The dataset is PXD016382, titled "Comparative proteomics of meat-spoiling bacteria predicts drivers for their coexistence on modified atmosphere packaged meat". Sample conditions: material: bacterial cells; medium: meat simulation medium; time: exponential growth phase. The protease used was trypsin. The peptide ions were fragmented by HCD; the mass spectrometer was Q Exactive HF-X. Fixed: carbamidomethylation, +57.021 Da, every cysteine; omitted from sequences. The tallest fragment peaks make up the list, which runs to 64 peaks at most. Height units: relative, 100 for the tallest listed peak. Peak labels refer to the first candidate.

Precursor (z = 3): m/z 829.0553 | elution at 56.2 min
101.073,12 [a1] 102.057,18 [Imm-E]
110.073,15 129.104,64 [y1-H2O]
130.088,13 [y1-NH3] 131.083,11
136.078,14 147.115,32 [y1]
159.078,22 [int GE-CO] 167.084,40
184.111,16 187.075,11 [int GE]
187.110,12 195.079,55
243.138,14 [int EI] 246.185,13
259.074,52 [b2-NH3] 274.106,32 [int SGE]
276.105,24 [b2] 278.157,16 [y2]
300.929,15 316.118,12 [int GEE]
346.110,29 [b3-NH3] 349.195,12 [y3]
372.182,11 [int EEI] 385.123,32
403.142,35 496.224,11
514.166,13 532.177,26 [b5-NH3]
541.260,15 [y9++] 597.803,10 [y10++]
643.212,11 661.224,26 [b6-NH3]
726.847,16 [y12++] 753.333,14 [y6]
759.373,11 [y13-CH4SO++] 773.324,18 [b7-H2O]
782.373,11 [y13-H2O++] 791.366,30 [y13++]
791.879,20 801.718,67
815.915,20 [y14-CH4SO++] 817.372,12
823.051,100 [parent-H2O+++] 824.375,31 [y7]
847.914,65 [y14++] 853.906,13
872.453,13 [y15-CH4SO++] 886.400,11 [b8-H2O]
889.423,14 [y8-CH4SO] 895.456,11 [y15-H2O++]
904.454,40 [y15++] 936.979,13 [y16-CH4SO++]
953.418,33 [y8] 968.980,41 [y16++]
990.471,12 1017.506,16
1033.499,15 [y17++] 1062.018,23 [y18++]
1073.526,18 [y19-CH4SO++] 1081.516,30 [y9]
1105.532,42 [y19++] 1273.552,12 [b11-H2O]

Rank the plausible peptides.
- QM[+15.9949]SGEEILEEEIKEAQEM[+15.9949]AMK, very strong